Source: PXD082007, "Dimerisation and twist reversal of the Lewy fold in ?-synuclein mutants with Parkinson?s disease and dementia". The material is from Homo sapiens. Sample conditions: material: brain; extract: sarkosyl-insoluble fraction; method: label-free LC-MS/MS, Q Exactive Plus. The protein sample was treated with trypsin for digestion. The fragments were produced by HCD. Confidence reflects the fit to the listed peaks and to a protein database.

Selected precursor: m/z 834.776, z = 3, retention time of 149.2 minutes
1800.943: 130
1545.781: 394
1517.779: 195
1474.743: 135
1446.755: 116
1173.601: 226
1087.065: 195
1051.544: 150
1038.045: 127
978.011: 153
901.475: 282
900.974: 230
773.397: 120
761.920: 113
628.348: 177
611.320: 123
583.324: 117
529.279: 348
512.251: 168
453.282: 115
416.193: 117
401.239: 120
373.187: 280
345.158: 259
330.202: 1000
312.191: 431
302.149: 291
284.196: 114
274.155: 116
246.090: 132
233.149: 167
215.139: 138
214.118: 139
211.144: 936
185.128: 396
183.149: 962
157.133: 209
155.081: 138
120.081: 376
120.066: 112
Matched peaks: 120.07 = y1, 120.08 = imm F, 155.08 = internal PG, 157.13 = a2, 183.15 = internal PL-CO, 185.13 = b2, 211.14 = internal PL, 214.12 = internal VN, 215.14 = y2-H2O, 233.15 = y2, 246.09 = internal NM, 284.20 = b3, 302.15 = internal PGF, 312.19 = y3-H2O, 330.20 = y3, 345.16 = internal VNM, 373.19 = internal PGFA, 401.24 = y4, 416.19 = internal AVNM, 512.25 = b5-NH3, 529.28 = b5, 583.32 = internal PGFAPL, 611.32 = b6-NH3, 628.35 = b6, 761.92 = b13^2, 900.97 = b15^2, 901.48 = b15^2 M+1, 978.01 = b17^2, 1051.54 = b18^2, 1087.07 = b19^2, 1800.94 = b15
Peptide: LAVNMVPFPRLHFFMPGFAPLT - 0.99
Modified residues: none; Elemental formula: C122H180N28O25S2; Calculated monoisotopic mass: 2501.3116 Da; Cleavages seen: 11 of 21; Peptide ends: one end was not made by the enzyme; Order not shown by the fragments: L1-A2, N4-M5, P7-F13, F14-M15, P16-G17